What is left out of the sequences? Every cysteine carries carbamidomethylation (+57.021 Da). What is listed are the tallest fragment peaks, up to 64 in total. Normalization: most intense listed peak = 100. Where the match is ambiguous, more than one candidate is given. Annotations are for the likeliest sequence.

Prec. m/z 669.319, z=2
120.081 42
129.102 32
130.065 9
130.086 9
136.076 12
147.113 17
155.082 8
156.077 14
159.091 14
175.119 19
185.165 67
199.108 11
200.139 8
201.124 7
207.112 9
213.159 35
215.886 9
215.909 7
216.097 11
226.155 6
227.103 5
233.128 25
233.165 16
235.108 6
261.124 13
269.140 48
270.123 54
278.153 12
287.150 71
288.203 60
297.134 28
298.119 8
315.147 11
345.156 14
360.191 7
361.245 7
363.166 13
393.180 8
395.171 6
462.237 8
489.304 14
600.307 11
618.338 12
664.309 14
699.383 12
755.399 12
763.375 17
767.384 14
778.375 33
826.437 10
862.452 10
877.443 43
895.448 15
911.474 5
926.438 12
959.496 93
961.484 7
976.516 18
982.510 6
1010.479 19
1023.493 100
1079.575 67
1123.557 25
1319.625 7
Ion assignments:
175.119: y1
288.203: y2
664.309: y5
763.375: y6
926.438: y7
1023.493: y8
315.147: b2
600.307: y5-CH4SO
699.383: y6-CH4SO
959.496: y8-CH4SO
297.134: b2-H2O
298.119: b2-NH3
395.171: b3-NH3
287.150: a2
360.191: internal-PYV
136.076: Imm-Y
159.091: Imm-W
Shortlist:
1. QWPYVM(+15.99)NDLR [99%]
Mods: oxidation on M6
Monoisotopic mass: 1336.6234 Da
Explained intensity: 37%
From protein: Uncharacterized protein (BRADI_1g25430v3, A0A2K2DL14)
Location: 190-199
Taxon: Brachypodium distachyon
Measured neutral mass: 1336.623 Da

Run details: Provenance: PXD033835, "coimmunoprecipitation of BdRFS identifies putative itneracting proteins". Sample source (organism): Brachypodium distachyon. The study looks for proteins that interact with the Brachypodium distachyon Regulator of Stress and Flowering protein (BdRFS) in healthy leaf tissue. An N-terminally His-SUMO-tagged BdRFS, truncated by its first 45 residues to make it soluble, was used as bait for co-immunoprecipitation, and the eluted proteins were identified by LC-MS/MS. The digestion used trypsin. Instrument | Q Exactive HF. Fragment peaks have been charge-reduced to 1+ wherever their charge could be determined.